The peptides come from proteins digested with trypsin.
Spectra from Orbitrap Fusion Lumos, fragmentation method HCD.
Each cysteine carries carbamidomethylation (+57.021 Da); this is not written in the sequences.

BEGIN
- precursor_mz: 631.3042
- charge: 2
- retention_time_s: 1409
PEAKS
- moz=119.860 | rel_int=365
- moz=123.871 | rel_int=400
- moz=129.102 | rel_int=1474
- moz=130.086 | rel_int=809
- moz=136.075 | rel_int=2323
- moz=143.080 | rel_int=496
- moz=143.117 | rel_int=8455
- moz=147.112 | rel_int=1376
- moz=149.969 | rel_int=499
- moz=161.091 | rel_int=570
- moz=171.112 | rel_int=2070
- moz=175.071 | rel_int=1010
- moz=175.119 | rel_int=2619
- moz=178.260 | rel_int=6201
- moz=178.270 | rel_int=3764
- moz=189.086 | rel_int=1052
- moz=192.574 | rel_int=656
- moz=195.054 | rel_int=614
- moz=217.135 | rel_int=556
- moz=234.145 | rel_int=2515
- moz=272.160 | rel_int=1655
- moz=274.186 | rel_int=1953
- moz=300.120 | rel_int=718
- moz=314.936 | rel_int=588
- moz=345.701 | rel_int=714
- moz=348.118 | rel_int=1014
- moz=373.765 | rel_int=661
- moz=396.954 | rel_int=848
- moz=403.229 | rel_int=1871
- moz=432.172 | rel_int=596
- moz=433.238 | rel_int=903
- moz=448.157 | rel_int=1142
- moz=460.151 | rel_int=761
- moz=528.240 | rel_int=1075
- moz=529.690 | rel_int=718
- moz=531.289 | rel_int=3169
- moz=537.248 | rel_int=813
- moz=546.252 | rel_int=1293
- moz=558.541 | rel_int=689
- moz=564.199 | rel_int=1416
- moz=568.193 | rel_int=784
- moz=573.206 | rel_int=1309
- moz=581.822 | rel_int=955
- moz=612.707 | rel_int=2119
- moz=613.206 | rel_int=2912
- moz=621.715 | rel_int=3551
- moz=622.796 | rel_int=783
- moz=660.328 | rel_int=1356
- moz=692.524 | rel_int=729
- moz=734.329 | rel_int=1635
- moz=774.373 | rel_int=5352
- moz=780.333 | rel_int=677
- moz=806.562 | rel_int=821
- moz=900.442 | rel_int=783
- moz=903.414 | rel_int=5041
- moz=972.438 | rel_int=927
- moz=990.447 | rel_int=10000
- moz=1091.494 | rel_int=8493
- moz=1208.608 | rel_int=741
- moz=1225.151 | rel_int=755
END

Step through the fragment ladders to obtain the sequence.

Charge 2+ and m/z 631.3042 put the neutral mass of the precursor at 1260.594 Da.

Stepping through the y ions from the C-terminus, beginning from water plus a proton (19.018):
y1 175.119: +156.101 = R
y2 274.186: +99.067 = V
y3 403.229: +129.043 = E
y4 531.289: +128.060 = Q
y5 660.328: +129.039 = E
y6 774.373: +114.045 = N
y7 903.414: +129.041 = E
y8 990.447: +87.033 = S
y9 1091.494: +101.047 = T
Interval from the last y ion to the full peptide (MH+): 170.11 = a gap (could be A + V, or G + L/I, in either order)

From the N-terminus, the b series, with one proton (1.007) as its origin:
b2 171.112: +170.105 = a gap (could be A + V, or G + L/I, in either order)
b3 272.160: +101.048 = T

Together the steps give [170.105]TSENEQEVR, with each open stretch written as its mass.

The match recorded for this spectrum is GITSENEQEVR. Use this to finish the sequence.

170.105: GI, 170.106 by calculation
The whole peptide comes to 1260.595 Da, against 1260.594 measured.

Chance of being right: 0.99
Assignments: 175.119 y1; 274.186 y2; 403.229 y3; 531.289 y4; 660.328 y5; 774.373 y6; 903.414 y7; 990.447 y8; 1091.494 y9; 546.252 y9²⁺; 171.112 b2; 272.160 b3; 972.438 y8-H2O; 537.248 y9-H2O²⁺; 143.117 a2; 622.796 precursor-NH3²⁺; 161.091 internal-TS-CO; 189.086 internal-TS; 432.172 internal-TSEN